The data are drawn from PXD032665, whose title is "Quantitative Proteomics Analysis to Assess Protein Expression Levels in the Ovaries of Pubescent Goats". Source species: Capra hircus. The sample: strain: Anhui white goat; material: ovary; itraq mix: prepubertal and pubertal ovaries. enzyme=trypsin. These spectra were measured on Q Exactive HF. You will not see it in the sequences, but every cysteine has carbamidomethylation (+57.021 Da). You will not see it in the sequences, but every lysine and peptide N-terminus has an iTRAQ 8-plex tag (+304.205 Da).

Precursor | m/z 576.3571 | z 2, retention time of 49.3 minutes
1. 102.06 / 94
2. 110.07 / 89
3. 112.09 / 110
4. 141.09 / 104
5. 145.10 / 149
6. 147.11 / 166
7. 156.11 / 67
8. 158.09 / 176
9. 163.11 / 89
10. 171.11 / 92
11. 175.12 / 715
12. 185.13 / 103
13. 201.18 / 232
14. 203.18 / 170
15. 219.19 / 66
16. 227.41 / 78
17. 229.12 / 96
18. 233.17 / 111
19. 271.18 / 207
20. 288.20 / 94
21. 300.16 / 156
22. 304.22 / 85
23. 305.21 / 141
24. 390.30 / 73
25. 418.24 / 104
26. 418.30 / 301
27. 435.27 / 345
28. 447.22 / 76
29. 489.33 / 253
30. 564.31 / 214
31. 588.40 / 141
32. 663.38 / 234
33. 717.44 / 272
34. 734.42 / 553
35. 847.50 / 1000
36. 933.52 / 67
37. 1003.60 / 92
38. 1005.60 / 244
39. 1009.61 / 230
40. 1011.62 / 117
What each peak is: y1 (175.12), y2 (288.20), y3 (435.27), y4 (564.31), y5 (663.38), y6 (734.42), b1 (418.30), b2 (489.33), b3 (588.40), b4 (717.44), y1-NH3 (158.09), y2-NH3 (271.18), y3-NH3 (418.24), a1 (390.30), int AV (171.11), int VE (229.12), int AVE (300.16), int AVEF (447.22), immonium E (102.06), immonium R-NH3 (112.09)
Candidate: IAVEFLR
Conf.: 0.99
PTMs: only the fixed ones | Calculated mass: 1150.7017 Da | Mass error: -1.8 ppm | Organism: Capra hircus | Order not fixed by the main ion series: none